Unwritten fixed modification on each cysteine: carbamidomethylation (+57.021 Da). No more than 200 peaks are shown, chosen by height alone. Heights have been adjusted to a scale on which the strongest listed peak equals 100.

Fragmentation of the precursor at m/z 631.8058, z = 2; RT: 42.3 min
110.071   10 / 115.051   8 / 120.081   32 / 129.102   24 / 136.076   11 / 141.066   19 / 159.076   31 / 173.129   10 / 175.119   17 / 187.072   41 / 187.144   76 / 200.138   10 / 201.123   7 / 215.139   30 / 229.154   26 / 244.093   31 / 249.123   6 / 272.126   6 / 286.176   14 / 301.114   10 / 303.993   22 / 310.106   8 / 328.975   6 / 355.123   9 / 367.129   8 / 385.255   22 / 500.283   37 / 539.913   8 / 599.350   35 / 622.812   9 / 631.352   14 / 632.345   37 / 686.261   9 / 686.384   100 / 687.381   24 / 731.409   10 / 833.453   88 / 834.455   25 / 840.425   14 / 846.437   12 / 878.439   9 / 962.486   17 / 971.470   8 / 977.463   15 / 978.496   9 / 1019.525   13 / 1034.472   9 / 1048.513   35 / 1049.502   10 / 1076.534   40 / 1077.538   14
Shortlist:
#1 GEGGEFSVDRPI - 0.99
Formula: C54H83N15O20
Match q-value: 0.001
Precursor neutral mass: 1261.597 Da
Order taken from the database: G1-E2, P11-I12
Peak labels: 115.051 (internal GG); 120.081 (imm(F)); 159.076 (a2); 187.072 (b2); 229.154 (y2); 244.093 (b3); 301.114 (b4); 385.255 (y3); 500.283 (y4); 599.350 (y5); 686.384 (y6); 687.381 (y6 13C); 833.453 (y7); 834.455 (y7 13C); 962.486 (y8); 1019.525 (y9); 1076.534 (y10); 1077.538 (y10 13C)

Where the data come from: The analysed material came from Homo sapiens. Enzyme: trypsin. The measurements used Q Exactive as the mass spectrometer and HCD for fragmentation.